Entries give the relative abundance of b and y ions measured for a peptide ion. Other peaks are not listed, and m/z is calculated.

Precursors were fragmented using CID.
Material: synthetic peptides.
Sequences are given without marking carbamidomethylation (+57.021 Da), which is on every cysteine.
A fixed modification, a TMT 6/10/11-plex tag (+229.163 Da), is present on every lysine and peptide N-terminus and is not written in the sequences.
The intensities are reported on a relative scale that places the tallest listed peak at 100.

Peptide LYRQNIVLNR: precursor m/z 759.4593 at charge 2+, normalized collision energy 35
289.162 2 y2
343.254 8 b1
402.246 4 y3
452.764 4 b5²⁺
501.314 8 y4
506.318 5 b2
506.804 4 y8²⁺
509.306 9 b6²⁺
558.840 19 b7²⁺
588.336 7 y9²⁺
614.398 7 y5
615.382 23 b8²⁺
662.419 12 b3
672.404 60 b9²⁺
728.441 100 y6
790.477 3 b4
856.500 16 y7
904.520 7 b5
1012.601 1 y8
1017.604 4 b6
1116.673 15 b7
1175.664 1 y9
1229.757 11 b8
1343.800 47 b9

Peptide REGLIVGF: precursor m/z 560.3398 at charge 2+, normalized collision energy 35
166.086 9 y1
223.108 16 y2
322.176 8 y3
343.213 16 b4²⁺
386.271 57 b1
399.755 73 b5²⁺
435.260 56 y4
449.290 100 b6²⁺
477.800 80 b7²⁺
515.314 9 b2
548.344 1 y5
572.335 3 b3
685.419 17 b4
798.503 52 b5
897.572 27 b6
954.593 9 b7

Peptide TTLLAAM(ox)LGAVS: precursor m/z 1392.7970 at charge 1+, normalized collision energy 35
432.266 2 b2
545.350 8 b3
658.434 17 b4
729.471 22 b5
800.508 28 b6
947.543 22 b7
1060.627 27 b8
1117.649 20 b9
1188.686 55 b10
1287.754 100 b11

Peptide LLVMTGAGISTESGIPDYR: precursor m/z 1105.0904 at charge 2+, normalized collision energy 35
338.182 93 y2
343.254 34 b1
456.338 62 b2
550.262 45 y4
555.407 76 b3
663.346 7 y5
686.447 52 b4
720.367 10 y6
762.370 7 y15²⁺
787.495 45 b5
807.400 38 y7
827.891 3 y16²⁺
844.516 100 b6
915.553 48 b7
933.967 14 y18²⁺
936.442 7 y8
972.575 66 b8
1037.490 28 y9
1085.659 52 b9
1124.522 38 y10
1172.691 14 b10
1237.606 17 y11
1273.739 7 b11
1294.627 52 y12
1365.664 17 y13
1402.781 24 b12
1422.686 48 y14
1489.813 10 b13
1523.734 45 y15
1546.835 14 b14
1654.774 55 y16
1659.919 66 b15
1753.843 28 y17
1866.927 21 y18
1871.999 86 b17

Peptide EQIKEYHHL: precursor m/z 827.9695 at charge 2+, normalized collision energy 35
269.161 6 y2
359.213 3 b1
406.220 4 y3
487.271 5 b2
543.832 6 b5²⁺
569.283 4 y4
600.355 4 b3
625.363 13 b6²⁺
648.867 1 y8²⁺
693.893 72 b7²⁺
698.326 8 y5
762.422 100 b8²⁺
957.613 6 b4
1055.583 6 y6
1086.656 16 b5
1168.668 3 y7
1249.719 14 b6
1296.726 3 y8
1386.778 17 b7

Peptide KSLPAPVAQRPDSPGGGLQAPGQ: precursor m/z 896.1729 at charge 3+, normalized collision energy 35
301.151 6 y3
372.188 2 y4
753.980 9 b10²⁺
787.544 1 b3
860.020 17 b12²⁺
881.448 2 y10
903.536 2 b13²⁺
968.480 2 y11
980.573 1 b15²⁺
1009.083 2 b16²⁺
1037.594 2 b17²⁺
1094.136 10 b18²⁺
1158.165 27 b19²⁺
1180.559 5 y13
1193.684 100 b20²⁺
1270.721 2 b22²⁺
1719.032 1 b12

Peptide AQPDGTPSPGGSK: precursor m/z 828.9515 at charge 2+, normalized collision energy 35
301.207 14 b1
376.276 10 y1
381.221 2 y6²⁺
429.266 44 b2
463.308 5 y2
520.329 5 y3
526.319 3 b3
577.351 4 y4
614.822 9 y11²⁺
641.346 96 b4
674.403 49 y5
678.852 5 y12²⁺
698.367 8 b5
761.435 5 y6
799.415 37 b6
858.488 63 y7
896.468 1 b7
959.536 4 y8
983.500 19 b8
1016.557 100 y9
1080.552 2 b9
1131.584 1 y10
1137.574 1 b10
1194.595 4 b11
1228.637 63 y11
1281.627 4 b12
1356.696 2 y12